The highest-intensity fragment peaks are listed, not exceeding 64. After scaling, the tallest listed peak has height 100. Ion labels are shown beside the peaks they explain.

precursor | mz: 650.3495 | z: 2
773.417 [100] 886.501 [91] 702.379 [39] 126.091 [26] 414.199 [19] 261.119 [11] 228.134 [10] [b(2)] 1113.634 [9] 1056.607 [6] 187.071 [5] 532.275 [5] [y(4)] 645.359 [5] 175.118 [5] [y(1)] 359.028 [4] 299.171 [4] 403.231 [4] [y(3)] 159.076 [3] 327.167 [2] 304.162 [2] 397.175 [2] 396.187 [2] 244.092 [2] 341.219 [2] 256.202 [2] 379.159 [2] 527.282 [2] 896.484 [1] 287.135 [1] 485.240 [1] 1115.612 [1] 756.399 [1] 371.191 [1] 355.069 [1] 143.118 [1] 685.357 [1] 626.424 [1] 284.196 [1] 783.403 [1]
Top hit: QVQALIDEIDR
Chance of being right: 85%
Competing matches: -
Theoretical neutral mass: 1298.6830 Da | Precursor error: +1.1 ppm | Backbone bonds with an ion: 4 of 10 | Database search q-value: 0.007 | Protein match: Extracellular matrix-binding protein EbhA (ebhA, Q931R6) | Protein positions: 5831-5841 | Organism: Staphylococcus aureus | Precursor neutral mass: 1298.684 Da | Stretches of unproven order: Q1-V2, Q3-D7, I9-D10

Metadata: The sample was taken from Staphylococcus aureus. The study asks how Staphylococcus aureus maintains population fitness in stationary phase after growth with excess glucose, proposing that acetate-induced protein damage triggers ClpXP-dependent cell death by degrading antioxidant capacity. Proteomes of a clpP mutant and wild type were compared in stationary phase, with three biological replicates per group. Cleaved with trypsin. Data were collected on Orbitrap Fusion Lumos.